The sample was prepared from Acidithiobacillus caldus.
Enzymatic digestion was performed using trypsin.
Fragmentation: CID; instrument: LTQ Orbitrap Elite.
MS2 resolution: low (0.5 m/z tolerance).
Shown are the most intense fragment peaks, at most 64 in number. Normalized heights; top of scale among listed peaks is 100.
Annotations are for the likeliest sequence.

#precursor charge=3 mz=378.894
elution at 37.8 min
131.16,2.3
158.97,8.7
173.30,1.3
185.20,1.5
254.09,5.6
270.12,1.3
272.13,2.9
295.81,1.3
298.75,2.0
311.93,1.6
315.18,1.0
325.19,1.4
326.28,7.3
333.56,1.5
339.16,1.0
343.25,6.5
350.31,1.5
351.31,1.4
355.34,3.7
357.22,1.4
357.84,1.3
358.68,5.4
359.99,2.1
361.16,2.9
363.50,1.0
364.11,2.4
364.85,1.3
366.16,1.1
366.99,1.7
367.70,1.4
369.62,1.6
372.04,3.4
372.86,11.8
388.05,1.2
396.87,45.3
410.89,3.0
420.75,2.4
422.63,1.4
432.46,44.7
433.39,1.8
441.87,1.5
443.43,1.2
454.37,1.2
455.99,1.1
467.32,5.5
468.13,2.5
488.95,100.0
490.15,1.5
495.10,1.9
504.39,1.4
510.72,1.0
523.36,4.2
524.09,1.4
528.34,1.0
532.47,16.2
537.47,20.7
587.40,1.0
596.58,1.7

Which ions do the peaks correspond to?
m/z 396.87: y8++
m/z 432.46: y9++
m/z 488.95: y10++
m/z 532.47: y11++
m/z 158.97: b2
m/z 272.13: b3
m/z 343.25: b4
m/z 254.09: b3-H2O
m/z 131.16: a2
m/z 372.86: prec-H2O+++

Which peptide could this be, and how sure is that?
ASLAPVAAHLGK (99%)

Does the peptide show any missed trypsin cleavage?
None present.

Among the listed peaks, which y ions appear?
y8, y9, y10 and y11.

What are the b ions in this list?
b2, b3 and b4.

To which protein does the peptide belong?
Phosphoglycerate kinase (pgk, A0A1E7YWR9), residues 73 to 84.